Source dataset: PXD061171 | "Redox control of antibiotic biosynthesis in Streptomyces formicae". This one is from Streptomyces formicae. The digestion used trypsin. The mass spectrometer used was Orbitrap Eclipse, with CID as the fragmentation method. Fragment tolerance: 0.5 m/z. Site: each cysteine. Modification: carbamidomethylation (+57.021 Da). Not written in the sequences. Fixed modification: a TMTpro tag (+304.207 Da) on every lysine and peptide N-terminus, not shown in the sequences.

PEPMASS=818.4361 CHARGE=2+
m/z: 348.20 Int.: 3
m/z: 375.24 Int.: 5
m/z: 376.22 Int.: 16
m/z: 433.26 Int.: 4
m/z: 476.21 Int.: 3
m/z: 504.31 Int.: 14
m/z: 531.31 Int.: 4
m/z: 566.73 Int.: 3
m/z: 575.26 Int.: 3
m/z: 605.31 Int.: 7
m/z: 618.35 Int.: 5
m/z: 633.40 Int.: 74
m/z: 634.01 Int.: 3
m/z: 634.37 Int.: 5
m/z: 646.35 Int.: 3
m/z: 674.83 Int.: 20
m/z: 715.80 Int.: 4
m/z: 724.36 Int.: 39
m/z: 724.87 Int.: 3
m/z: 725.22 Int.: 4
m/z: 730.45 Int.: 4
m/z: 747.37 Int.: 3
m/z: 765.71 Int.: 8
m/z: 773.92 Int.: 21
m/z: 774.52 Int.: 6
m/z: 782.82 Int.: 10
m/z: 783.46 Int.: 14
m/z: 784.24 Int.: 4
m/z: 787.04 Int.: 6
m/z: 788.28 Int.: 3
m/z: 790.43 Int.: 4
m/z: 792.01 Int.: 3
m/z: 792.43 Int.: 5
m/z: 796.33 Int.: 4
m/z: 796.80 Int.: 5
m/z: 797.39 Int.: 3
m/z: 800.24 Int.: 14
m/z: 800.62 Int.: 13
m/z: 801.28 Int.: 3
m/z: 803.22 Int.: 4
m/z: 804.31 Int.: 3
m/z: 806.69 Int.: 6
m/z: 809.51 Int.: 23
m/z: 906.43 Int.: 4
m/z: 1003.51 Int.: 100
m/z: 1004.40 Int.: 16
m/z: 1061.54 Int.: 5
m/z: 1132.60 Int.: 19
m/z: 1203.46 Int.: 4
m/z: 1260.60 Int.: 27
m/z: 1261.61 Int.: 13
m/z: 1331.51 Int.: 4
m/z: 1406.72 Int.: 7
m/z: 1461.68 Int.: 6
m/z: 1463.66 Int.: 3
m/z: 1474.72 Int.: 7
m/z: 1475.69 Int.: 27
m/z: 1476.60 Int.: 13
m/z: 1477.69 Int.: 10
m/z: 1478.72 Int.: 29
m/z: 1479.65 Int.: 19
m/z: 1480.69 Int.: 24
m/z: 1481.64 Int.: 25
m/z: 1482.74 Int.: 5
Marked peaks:
a1	348.20
y3	375.24
b1	376.22
b2	433.26
y4 or b3	504.31
y5	575.26
a4	605.31
b4	633.40
y6	646.35
b5	730.45
y7-NH3	792.43
y8	906.43
y9	1003.51
y9 M+1	1004.40
b8	1061.54
y10 or b9	1132.60
y12	1260.60
b12	1461.68
Top candidate: AGAEPPYAAELSR - 0.99
Modified residues: only the fixed ones; Calculated monoisotopic mass: 1634.8589 Da; Mass error: -0.8 ppm; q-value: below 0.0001; From protein: Fructokinase (KY5_1884, A0A291Q5M0); Neutral mass: 1634.858 Da